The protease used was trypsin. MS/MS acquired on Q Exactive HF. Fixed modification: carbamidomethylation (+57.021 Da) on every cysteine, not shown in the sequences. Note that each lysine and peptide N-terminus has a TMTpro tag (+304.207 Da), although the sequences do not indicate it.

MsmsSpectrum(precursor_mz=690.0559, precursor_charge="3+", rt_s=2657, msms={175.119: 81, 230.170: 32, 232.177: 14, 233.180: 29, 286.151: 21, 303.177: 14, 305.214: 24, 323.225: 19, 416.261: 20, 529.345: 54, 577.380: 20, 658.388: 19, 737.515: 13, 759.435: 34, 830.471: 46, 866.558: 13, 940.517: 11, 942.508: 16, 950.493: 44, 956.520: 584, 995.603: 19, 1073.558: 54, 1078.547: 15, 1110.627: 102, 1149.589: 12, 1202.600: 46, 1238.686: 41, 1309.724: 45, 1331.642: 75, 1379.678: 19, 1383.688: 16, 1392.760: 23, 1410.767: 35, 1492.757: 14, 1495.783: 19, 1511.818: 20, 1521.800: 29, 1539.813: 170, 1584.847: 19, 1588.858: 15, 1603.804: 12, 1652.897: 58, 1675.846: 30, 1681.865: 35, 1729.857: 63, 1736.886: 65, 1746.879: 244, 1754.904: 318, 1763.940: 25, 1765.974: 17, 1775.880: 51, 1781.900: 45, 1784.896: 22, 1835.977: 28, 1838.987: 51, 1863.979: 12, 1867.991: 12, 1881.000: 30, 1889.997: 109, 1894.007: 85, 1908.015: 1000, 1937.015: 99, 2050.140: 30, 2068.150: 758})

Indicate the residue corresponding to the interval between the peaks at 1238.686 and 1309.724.
Between the peaks lies a gap of 71.038, matching alanine (A), for which the residue mass is 71.037.

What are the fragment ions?
y1 +R: 175.12
y2 +Q: 303.18
y3 +L: 416.26
y4 +I: 529.35
y5 +E: 658.39
y6 +T: 759.44
y7 +A: 830.47
y9 +DQ: 1073.56
y10 +E: 1202.60
y11 +E: 1331.64
b1 +K: 737.52
b2 +E: 866.56
b3 +E: 995.60
b4 +D: 1110.63
b5 +Q: 1238.69
b6 +A: 1309.72
b7 +T: 1410.77
b8 +E: 1539.81
b9 +I: 1652.90
b10 +L: 1765.97
y2-NH3: 286.15
y8-H2O: 940.52
b7-H2O: 1392.76
b8-H2O: 1521.80
a8: 1511.82
prec: 2068.15
cleaved tag: 305.21

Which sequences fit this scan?
KEEDQATEILQR
P(correct): 99%